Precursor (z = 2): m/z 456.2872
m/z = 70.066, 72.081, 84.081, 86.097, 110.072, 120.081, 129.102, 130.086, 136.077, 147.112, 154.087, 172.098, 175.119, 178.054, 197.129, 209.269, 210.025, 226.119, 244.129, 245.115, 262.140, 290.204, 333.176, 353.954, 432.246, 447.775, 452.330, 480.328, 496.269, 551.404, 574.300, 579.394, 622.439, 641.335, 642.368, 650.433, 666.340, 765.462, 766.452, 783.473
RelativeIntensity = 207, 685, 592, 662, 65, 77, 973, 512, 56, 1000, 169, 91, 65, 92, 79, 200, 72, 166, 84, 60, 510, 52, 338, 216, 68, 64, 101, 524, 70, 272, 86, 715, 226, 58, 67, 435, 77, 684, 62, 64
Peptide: RIPIVADK (confident)
PTMs: none | Mass error: -0.2 ppm | Bond coverage: 4 of 7 | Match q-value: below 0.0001 | From protein: Valine--tRNA ligase (valS, A0A9R0UC02) | Location: 260-267 | Measured neutral mass: 910.560 Da | Order taken from the database: R1-I4
Matched peaks:
ion	m/z
imm P	70.066
imm V	72.081
imm K-NH3	84.081
imm L/I	86.097
y1-H2O	129.102
y1-NH3	130.086
y1	147.112
y2-H2O	244.129
y2-NH3	245.115
y2	262.140
b5++	290.204
y3	333.176
y4	432.246
parent-NH3++	447.775
a4	452.330
b4	480.328
a5	551.404
b5	579.394
a6	622.439
b6	650.433
b7	765.462

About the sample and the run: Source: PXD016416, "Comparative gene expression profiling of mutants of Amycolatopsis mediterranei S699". In terms of species, the sample is from Amycolatopsis mediterranei S699. Sample details: material: cells. The digesting enzyme was trypsin. Source instrument: Q Exactive.